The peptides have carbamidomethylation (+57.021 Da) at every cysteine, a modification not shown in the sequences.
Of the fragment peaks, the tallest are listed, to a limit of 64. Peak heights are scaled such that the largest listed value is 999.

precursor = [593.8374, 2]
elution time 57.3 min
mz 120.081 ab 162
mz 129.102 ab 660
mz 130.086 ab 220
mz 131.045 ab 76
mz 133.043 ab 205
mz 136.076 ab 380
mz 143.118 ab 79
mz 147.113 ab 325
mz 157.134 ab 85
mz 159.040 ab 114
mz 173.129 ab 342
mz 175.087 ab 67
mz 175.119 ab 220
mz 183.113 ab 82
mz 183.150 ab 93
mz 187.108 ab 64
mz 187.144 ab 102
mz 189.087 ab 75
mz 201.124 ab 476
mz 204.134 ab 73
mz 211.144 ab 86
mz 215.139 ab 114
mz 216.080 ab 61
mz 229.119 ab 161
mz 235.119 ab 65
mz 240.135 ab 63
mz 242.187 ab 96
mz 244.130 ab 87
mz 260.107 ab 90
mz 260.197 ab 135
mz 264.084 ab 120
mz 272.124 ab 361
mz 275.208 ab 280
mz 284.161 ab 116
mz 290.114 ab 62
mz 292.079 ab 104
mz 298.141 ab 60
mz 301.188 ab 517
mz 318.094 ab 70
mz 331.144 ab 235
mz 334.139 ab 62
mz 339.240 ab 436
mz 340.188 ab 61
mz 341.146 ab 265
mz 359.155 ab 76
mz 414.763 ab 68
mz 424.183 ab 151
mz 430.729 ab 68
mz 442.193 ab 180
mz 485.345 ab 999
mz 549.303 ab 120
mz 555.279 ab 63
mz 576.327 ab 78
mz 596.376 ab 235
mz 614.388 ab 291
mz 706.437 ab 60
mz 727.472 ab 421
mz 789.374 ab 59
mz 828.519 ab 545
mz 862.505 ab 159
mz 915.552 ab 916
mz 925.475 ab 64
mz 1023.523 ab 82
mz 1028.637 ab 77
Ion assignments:
y1-H2O	129.102
y1-NH3	130.086
a1	131.045
y1	147.113
b1	159.040
internal-LS-CO	173.129
internal-LS-H2O	183.113
internal-PL-CO	183.150
internal-TI-CO	187.144
internal-ST	189.087
internal-LS	201.124
internal-PL	211.144
internal-TI	215.139
internal-LK	242.187
a2	244.130
b2	272.124
y2	275.208
internal-PLK	339.240
internal-IEP	340.188
b3-H2O	341.146
b3	359.155
y7(2+)	414.763
b4-H2O	442.193
y4	485.345
b5-H2O	555.279
y5-H2O	596.376
y5	614.388
y6	727.472
y7	828.519
y8	915.552
y9	1028.637
Assignment: (carb)-DLSTIEPLKK (toss-up); else (carb)-DISTLEPLKK (toss-up)
These differ only by I and L, which have the same mass.
Precursor neutral mass: 1185.660 Da

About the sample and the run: In terms of species, the sample is from Homo sapiens. Digestion protease: trypsin. Fragmentation: HCD.